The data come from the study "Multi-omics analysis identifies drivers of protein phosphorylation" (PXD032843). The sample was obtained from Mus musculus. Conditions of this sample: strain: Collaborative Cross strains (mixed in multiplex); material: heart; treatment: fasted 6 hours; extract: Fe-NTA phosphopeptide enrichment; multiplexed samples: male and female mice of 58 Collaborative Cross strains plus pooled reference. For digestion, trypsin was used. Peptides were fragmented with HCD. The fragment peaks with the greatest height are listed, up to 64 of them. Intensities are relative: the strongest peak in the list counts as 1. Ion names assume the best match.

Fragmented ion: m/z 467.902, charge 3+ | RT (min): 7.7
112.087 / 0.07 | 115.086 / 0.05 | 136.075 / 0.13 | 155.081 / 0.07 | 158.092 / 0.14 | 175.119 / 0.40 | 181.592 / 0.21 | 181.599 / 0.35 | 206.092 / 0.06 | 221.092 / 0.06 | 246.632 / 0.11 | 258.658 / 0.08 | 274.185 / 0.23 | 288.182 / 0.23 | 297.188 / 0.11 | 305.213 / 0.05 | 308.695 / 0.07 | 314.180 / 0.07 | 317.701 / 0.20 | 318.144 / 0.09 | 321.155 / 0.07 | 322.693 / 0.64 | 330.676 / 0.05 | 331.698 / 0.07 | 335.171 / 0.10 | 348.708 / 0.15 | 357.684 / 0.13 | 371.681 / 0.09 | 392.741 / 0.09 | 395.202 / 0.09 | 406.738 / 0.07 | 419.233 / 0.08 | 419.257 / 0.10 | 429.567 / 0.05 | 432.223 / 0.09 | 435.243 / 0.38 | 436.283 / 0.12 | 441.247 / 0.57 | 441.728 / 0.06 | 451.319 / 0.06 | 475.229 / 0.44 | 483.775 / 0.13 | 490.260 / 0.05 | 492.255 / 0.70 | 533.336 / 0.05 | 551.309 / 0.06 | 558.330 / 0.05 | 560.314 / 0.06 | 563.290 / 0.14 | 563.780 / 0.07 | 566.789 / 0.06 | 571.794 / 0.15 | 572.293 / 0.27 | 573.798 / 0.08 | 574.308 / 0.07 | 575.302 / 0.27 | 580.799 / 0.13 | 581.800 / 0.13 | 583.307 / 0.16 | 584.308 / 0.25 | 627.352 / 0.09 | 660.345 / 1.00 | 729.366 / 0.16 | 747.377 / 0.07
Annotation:
  175.119 y1 +R
  395.202 y3 +GY
  492.255 y4 +P
  246.632 y4²⁺
  563.290 y5 +A
  660.345 y6 +P
  330.676 y6²⁺
  419.257 b1 +[+304.2071]-N
  288.182 b2²⁺ +R
  371.681 b3²⁺ +S[+79.9663]
  158.092 y1-NH3
  321.155 y2-NH3
  475.229 y4-NH3
  729.366 y7-H3PO4
  558.330 b2-NH3
  322.693 b3-H3PO4²⁺
  406.738 b5-H3PO4²⁺
  483.775 b7-H3PO4²⁺
  435.243 precursor-H3PO4³⁺
  155.081 int PG
  221.092 int GY
  318.144 int PGY
  112.087 imm(R-NH3)
  136.075 imm(Y)
  305.213 tag ion
Leading candidate: [+304.2071]-NRS[+79.9663]PAPGYR (almost certain)
Modifications: a TMTpro tag on the N-terminus and phosphorylation on S3 | Formula: C51[13C]7H94N17[15N]2O19P | Theoretical neutral mass: 1400.6887 Da | Share of listed intensity explained: 52% | Protein: LIM domain only 7 (Lmo7, A0AAQ4VMW3) | Protein's organism: Mus musculus | Measured neutral mass: 1400.684 Da